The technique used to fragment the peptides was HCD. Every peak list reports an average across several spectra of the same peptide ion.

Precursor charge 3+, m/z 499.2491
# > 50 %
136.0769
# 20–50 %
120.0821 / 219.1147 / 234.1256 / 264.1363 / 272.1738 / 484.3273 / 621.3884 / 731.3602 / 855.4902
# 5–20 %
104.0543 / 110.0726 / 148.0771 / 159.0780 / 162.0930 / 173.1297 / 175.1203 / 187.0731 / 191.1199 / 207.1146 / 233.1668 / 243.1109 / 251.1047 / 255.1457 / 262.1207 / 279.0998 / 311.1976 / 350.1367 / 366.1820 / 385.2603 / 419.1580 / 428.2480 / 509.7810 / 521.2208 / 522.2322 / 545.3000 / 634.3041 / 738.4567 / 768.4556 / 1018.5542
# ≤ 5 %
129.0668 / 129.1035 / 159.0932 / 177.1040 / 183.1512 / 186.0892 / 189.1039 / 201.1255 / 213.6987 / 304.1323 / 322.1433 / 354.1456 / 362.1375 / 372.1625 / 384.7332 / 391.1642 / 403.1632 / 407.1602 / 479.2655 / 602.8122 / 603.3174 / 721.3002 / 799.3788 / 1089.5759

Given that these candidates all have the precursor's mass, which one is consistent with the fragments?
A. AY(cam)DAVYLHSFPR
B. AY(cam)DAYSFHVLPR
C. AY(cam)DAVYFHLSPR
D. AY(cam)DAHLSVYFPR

Answer: B
Number of matched b and y ions: 8 for A, 15 for B, 8 for C and 8 for D.

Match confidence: secure
Peak assignments: 110.07 immonium H, 120.08 immonium F, 136.08 immonium Y, 159.08 internal DA-CO, 175.12 y1, 187.07 internal DA, 251.10 internal YS, 255.15 y2-NH3, 264.14 a2, 272.17 y2, 304.13 internal AYS-H2O, 311.20 y5++, 322.14 internal AYS, 350.14 internal DAY, 384.73 y6++, 385.26 y3, 407.16 b3, 428.25 y7++, 484.33 y4, 509.78 y8++, 545.30 y9++, 602.81 y10++, 603.32 y10++ M+1, 621.39 y5, 768.46 y6, 855.49 y7, 1018.55 y8